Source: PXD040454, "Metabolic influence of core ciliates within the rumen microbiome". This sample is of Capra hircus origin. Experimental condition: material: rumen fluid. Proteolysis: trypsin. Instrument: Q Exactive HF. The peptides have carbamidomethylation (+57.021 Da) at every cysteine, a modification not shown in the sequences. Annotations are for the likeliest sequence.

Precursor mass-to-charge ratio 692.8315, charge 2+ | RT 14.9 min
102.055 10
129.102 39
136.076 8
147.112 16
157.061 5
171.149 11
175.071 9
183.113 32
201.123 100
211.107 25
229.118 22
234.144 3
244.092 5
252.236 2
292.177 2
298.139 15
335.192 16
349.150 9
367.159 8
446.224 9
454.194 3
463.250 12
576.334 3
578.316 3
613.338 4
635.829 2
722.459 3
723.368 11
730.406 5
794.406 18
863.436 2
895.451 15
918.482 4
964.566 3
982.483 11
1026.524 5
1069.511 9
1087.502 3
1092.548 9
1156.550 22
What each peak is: {"a2": 201.123, "y1-18": 129.102, "b2-18": 211.107, "b2": 229.118, "y11": 1156.550, "y7": 794.406, "y3": 335.192, "y1": 147.112, "b3-18": 298.139, "y8": 895.451, "y4": 463.250, "y9": 982.483, "y6": 723.368, "a1": 102.055, "y4-17": 446.224, "SS internal": 175.071, "y11-64": 1092.548, "y10": 1069.511, "SS-18 internal": 157.061, "y7-64": 730.406, "y9-64": 918.482, "y5": 576.334, "y2": 234.144}
Proposed peptide: EVSSSTAM(+15.99)IQTSK, probability 90%
Modified residues: oxidation on M8 | Molecular formula: C55H97N15O24S | Bond coverage: 11 of 12 | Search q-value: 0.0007 | Protein: IF rod domain-containing protein (LOC102179515, A0A452FBC7) | Location: 302-314 | Observed mass: 1383.648 Da | Residues whose order the peaks leave open: E1-V2